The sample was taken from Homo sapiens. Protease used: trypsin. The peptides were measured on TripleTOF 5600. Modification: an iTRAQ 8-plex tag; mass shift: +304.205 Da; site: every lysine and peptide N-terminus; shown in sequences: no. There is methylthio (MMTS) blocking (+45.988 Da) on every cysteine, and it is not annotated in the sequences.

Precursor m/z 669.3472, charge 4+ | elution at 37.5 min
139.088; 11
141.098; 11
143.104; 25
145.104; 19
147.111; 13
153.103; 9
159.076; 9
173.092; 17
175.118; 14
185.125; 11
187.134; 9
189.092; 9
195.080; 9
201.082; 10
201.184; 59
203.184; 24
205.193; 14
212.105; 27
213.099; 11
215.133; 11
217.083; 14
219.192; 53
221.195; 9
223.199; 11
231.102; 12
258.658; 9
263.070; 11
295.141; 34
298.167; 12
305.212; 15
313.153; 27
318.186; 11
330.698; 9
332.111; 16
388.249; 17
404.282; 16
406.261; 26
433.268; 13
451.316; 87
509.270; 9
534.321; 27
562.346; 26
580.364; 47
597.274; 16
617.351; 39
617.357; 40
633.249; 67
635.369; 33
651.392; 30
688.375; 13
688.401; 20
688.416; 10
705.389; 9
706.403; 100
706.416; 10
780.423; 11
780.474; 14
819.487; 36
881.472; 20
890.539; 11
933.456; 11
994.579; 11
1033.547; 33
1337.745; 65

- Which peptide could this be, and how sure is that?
    TQTAIASEDM[+15.9949]PNTLTEAEK [0.99]

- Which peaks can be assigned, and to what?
  int. PNT-18 = 295.141 | intact tag = 305.212 | int. PNT = 313.153 | int. SED = 332.111 | b_1 = 406.261 | y_1 = 451.316 | b_2 = 534.321 | y_2-18 = 562.346 | y_2 = 580.364 | b_3-18 = 617.357 | b_3 = 635.369 | y_3 = 651.392 | b_4-18 = 688.401 | b_4 = 706.403 | b_5 = 819.487 | y_5 = 881.472 | b_6 = 890.539 | y_6 = 994.579